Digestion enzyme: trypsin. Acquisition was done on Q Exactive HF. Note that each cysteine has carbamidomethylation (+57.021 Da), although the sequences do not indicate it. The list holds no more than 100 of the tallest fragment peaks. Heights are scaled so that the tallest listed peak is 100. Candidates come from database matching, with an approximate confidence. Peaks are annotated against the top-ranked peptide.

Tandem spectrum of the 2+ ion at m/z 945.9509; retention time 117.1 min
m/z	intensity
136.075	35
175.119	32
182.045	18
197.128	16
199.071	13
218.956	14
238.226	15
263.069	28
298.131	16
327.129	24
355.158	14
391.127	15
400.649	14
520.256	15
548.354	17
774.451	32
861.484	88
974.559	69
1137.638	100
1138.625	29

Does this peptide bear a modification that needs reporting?
Yes, oxidation on M2.

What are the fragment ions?
175.119 y1
548.354 y4
774.451 y6
861.484 y7
974.559 y8
1137.638 y9
263.069 b2
391.127 b3
199.071 b2-CH4SO
327.129 b3-CH4SO
136.075 imm. Y

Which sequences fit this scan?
{"DM[+15.9949]QDTFYLSPEFLLR": "99%"}